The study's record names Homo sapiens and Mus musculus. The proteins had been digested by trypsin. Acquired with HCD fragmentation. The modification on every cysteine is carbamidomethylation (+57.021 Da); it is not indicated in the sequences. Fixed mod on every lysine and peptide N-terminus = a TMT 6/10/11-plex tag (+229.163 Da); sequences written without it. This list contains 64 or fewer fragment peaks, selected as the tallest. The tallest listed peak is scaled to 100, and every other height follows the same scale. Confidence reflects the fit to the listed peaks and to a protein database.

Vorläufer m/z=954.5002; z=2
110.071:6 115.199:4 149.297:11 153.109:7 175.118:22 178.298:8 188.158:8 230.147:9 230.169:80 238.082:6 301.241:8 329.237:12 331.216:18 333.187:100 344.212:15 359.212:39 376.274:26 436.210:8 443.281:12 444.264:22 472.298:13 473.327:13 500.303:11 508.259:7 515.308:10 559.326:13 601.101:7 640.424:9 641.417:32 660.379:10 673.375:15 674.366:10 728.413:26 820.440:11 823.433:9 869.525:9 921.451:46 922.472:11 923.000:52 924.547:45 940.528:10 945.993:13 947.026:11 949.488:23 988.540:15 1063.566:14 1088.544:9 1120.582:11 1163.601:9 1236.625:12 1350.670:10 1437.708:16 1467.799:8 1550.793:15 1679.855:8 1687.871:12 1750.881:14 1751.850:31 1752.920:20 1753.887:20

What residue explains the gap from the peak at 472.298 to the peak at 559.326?
Spacing 87.028 -> serine (S), residue mass 87.032.

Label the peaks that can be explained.
175.118 [y1 +R] | 333.187 [y3 +GT] | 1088.544 [y10] | 359.212 [b1 +E] | 472.298 [b2 +L] | 559.326 [b3 +S] | 673.375 [b4 +N] | 820.440 [b5 +F] | 949.488 [b6 +E] | 1163.601 [b8 +LT] | 331.216 [a1] | 945.993 [prec-NH3++] | 230.169 [tag ion]

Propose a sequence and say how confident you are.
ELSNFELTLSPDGTR [99%]

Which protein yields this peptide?
FRAS1-related extracellular matrix protein 2 (FREM2, Q5SZK8, Homo sapiens), residues 2560 to 2574 (not unique: other genes encoding it, 1).

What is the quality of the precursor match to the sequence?
Theoretical m/z = 954.4992, thus error = +1.0 ppm.